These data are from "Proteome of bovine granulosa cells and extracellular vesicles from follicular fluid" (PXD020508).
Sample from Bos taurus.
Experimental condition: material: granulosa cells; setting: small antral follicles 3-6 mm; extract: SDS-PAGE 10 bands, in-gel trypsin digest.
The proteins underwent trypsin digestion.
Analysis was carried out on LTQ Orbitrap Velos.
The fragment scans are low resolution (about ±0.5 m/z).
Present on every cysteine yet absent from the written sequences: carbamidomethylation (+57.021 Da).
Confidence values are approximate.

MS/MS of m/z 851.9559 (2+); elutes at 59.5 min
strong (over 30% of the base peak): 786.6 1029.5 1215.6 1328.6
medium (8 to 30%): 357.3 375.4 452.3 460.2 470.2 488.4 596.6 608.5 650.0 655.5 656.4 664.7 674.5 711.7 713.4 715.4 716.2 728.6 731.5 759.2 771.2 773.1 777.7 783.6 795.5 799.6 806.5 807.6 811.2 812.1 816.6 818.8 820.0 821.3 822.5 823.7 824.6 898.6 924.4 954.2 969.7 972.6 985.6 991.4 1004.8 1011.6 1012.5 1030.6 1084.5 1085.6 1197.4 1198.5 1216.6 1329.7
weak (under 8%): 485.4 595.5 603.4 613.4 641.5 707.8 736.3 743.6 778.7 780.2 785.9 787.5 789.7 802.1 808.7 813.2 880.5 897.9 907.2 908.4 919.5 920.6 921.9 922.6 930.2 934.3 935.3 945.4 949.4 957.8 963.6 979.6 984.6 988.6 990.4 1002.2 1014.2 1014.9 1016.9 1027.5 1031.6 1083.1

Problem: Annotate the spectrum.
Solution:
- y3 +KDL, 375.4
- y5 +DL, 603.4
- y9, 1029.5
- y12++ +TLW, 715.4
- y13++ +D, 773.1
- b6, 674.5
- b14++, 786.6
- b5-H2O, 470.2
- a5, 460.2
- b4-H2O or y3-H2O, 357.3
- y4 or b5, 488.4
- y10++ or b11++, 608.5
- b7-H2O or y6-H2O, 713.4
- y6 or b7, 731.5
- b9 or y8, 972.6
- y10 or b11, 1215.6
- y11 or b12, 1328.6
- y9 M+1, 1030.6

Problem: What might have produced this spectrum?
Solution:
1. SADTLWGIQKDLKDL (99%)